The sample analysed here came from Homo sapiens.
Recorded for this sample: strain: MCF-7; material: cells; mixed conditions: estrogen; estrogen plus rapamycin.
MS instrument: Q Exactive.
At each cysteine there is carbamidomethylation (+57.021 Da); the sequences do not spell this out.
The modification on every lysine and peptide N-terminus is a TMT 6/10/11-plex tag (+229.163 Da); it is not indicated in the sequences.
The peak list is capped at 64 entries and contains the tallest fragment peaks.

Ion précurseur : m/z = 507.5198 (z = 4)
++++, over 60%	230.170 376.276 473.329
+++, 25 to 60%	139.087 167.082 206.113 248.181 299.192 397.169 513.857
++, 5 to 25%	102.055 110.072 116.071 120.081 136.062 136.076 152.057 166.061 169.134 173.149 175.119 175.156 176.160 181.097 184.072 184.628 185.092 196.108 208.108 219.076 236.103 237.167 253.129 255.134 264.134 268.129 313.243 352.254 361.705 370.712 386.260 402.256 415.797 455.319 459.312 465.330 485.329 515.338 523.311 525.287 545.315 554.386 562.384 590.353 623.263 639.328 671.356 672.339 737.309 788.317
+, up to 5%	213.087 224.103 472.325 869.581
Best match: S[+79.9663]PENS[+79.9663]PPVKPK - 0.99
Modifications: phosphorylation on S1 and phosphorylation on S5
Elemental formula: C76[13C]12H148N17[15N]3O29P2
Mass error: -0.4 ppm
Intensity explained: 44%
Cleavages seen: 9 of 10
From protein: Protein Shroom3 (SHROOM3, Q8TF72)
Protein positions: 439-449
Measured neutral mass: 2026.050 Da
Order not fixed by the main ion series: P2-E3
Identified fragments: 376.276 is y1+, 473.329 is y2+, 237.167 is y2++, 415.797 is y3++, 465.330 is y4++, 513.857 is y5++, 562.384 is y6++, 397.169 is b1+, 623.263 is b3+, 737.309 is b4+, 455.319 is y2-H2O+, 525.287 is b3-H3PO4+, 639.328 is b4-H3PO4+, 554.386 is int PVK, 102.055 is imm(E), 230.170 is cleaved tag